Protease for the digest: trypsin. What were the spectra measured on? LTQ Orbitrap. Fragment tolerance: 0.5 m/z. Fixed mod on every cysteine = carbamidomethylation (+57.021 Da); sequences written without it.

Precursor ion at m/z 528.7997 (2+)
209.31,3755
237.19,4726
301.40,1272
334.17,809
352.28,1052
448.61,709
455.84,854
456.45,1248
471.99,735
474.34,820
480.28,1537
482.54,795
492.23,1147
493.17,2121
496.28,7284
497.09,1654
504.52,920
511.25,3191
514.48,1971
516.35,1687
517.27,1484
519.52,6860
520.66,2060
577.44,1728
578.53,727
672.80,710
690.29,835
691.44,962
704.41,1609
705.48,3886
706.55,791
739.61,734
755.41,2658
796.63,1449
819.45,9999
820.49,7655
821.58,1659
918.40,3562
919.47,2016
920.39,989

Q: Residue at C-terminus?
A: Arginine (R)

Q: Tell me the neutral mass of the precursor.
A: The neutral mass is 1055.585 Da, from (m/z − 1.00728) × 2.

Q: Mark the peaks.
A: 577.44 -> y(5) | 705.48 -> y(6) | 820.49 -> y(7) | 237.19 -> b(2) | 352.28 -> b(3) | 690.29 -> b(6) | 334.17 -> b(3)-18 | 209.31 -> a(2) | 480.28 -> b(4) or y(4) | 519.52 -> p-18(2+) | 578.53 -> y(5) iso1 | 706.55 -> y(6) iso1 | 821.58 -> y(7) iso1

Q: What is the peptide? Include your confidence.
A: HVDQPLSVR(+6) (near certain, 99%)

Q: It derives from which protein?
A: Platelet-derived growth factor receptor beta (Pdgfrb, P05622), residues 498 to 506.

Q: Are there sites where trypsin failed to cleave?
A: Zero missed sites.

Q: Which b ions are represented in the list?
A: b2, b3 and b6.